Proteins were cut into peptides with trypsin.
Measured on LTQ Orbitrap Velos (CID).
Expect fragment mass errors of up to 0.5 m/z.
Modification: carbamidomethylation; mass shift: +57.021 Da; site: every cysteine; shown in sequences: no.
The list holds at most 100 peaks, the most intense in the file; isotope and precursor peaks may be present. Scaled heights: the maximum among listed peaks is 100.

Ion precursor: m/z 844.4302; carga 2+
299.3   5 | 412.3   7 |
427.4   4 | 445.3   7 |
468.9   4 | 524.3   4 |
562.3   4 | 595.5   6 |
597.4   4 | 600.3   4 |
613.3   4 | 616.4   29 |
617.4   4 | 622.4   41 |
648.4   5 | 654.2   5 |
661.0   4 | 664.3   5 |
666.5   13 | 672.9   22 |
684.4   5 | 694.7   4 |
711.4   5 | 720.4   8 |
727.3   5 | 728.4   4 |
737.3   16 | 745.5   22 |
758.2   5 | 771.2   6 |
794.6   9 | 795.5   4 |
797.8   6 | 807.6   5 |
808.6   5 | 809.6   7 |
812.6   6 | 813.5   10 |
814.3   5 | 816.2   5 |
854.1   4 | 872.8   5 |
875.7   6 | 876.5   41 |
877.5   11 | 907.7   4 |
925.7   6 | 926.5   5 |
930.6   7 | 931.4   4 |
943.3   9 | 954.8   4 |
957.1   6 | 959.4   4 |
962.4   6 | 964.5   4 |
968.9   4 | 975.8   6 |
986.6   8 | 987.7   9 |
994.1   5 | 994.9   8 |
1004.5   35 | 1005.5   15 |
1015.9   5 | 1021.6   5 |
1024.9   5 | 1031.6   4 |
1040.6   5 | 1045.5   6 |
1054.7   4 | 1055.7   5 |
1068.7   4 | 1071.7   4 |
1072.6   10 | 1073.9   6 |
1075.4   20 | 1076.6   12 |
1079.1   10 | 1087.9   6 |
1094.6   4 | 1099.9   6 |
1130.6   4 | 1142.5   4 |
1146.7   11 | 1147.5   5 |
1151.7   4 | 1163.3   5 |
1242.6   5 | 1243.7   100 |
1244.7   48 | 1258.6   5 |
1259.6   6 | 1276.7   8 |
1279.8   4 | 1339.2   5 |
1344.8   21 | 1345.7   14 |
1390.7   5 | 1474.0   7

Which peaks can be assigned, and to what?
y2	299.3
y3	412.3
b4	445.3
b5-H2O	524.3
b6	613.3
y5	616.4
y5 isotope	617.4
y11(2+)	622.4
b7-H2O	666.5
y12(2+)	672.9
b7	684.4
y13(2+)	737.3
y6	745.5
b8	812.6
y7	876.5
y7 isotope	877.5
y8-H2O	986.6
y8	1004.5
y8 isotope	1005.5
b10	1072.6
y9	1075.4
y9 isotope	1076.6
y10	1146.7
y10 isotope	1147.5
y11	1243.7
y11 isotope	1244.7
b12-H2O	1258.6
b12-NH3	1259.6
b12	1276.7
y12	1344.8
y12 isotope	1345.7

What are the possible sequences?
TLETPAAQMEGFLNR[+10.0083] 0.99

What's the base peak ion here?
m/z 1243.7: y11, the last 11 residues (PAAQMEGFLNR), charge 1+.

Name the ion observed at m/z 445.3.
The signal at m/z 445.3 is annotated b4: the first 4 residues (TLET), charge 1+.

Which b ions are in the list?
b4, b6, b7, b8, b10 and b12.

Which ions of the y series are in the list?
y2, y3, y5, y6, y7, y8, y9, y10, y11, y12 and y13.